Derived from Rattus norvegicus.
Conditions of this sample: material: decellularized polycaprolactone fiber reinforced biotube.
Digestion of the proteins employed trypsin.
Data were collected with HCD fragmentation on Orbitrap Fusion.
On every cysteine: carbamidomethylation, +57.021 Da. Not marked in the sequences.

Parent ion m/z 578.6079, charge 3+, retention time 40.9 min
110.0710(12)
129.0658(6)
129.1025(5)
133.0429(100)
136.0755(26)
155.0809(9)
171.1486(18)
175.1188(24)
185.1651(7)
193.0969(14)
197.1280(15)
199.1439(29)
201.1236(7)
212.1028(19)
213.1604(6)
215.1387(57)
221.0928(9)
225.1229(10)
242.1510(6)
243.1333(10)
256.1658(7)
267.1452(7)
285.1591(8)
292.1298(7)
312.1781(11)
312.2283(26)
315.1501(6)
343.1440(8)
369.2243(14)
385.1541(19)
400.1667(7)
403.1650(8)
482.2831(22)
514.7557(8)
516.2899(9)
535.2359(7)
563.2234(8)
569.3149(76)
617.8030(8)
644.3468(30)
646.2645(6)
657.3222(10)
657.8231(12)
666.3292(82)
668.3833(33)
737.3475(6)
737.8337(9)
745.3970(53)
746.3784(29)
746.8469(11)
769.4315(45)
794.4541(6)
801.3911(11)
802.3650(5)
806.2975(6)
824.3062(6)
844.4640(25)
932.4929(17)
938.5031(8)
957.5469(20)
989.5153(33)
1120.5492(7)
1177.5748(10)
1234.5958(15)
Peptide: EICPGGMGYTVSGIHR (confidence 99%)
Modified residues: only the fixed ones; Chemical formula: C73H116N22O23S2; Calculated mass: 1732.8025 Da; Precursor error: -0.4 ppm; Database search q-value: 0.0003; Residues the ladder does not order: E1-I2, G13-I14
Labelled peaks:
175.1188 → y1 +R
312.1781 → y2 +H
482.2831 → y4 +GI
569.3149 → y5 +S
285.1591 → y5^2+
668.3833 → y6 +V
769.4315 → y7 +T
932.4929 → y8 +Y
989.5153 → y9 +G
1120.5492 → y10 +M
1177.5748 → y11 +G
1234.5958 → y12 +G
617.8030 → y12^2+
666.3292 → y13^2+ +P
243.1333 → b2 +EI
403.1650 → b3 +C
657.3222 → y13-H2O^2+
737.8337 → y14-NH3^2+
225.1229 → b2-H2O
385.1541 → b3-H2O
215.1387 → a2
155.0809 → int. PG
193.0969 → int. GY-CO
201.1236 → int. TV
212.1028 → int. PGG
221.0928 → int. GY
343.1440 → int. PGGM
400.1667 → int. PGGMG
563.2234 → int. PGGMGY
110.0710 → imm(H)
133.0429 → imm(C(cam))
136.0755 → imm(Y)
657.8231 → y13-H2O^2+ 13C
Another precursor seems to contribute: VVLVTGAGGGLGR, charge 2, m/z 578.35; its peaks: b2 199.1439, b3 312.2283, y6 516.2899, y8 644.3468, y9 745.3970, y10 844.4640, y11 957.5469